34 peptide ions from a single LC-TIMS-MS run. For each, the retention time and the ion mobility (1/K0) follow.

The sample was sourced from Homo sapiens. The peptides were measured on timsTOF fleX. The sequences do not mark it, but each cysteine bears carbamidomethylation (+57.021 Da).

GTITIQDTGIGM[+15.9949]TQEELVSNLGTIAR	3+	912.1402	38.6	1.061
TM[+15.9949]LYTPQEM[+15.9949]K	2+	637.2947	13.6	0.900
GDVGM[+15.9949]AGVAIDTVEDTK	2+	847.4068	23.7	1.046
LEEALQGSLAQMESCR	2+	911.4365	28.8	1.079
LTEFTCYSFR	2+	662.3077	28.2	0.925
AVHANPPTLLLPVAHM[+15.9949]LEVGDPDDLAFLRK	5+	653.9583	36.7	0.920
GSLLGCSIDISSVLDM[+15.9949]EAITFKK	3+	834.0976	40.1	1.039
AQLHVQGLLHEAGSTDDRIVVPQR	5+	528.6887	25.1	0.857
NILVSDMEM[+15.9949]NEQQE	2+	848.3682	27.9	1.026
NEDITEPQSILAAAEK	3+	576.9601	31.3	0.857
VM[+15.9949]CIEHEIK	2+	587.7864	10.4	0.892
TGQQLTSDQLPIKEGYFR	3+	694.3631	27.4	0.915
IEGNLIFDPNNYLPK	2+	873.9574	38.1	1.100
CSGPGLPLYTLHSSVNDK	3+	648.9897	26.6	0.936
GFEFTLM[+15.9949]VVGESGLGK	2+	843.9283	37.7	1.042
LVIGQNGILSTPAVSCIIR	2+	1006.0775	37.1	1.142
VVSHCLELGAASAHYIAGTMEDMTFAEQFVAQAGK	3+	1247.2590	41.8	1.201
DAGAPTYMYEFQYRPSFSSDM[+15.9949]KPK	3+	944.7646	29.2	1.032
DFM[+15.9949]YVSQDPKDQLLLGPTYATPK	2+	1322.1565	32.4	1.271
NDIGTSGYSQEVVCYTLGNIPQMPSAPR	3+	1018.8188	37.4	1.009
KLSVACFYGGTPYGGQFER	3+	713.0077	29.2	0.864
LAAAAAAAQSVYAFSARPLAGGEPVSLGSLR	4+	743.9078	36.8	1.007
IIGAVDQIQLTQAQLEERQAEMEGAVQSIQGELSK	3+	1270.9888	41.3	1.190
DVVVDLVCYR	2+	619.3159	32.0	0.908
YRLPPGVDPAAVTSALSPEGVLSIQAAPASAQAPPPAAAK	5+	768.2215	37.6	1.022
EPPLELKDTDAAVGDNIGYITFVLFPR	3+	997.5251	42.0	1.175
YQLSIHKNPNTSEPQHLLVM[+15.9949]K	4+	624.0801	18.9	0.884
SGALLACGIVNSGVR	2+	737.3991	27.8	1.060
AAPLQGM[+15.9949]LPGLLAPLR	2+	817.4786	37.4	1.069
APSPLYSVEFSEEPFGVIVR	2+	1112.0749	40.7	1.223
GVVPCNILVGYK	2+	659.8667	30.9	0.901
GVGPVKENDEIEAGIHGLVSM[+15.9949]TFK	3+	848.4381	33.6	1.087
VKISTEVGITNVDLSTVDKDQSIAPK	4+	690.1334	28.5	0.916
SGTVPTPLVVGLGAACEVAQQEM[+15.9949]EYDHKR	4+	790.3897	36.9	0.982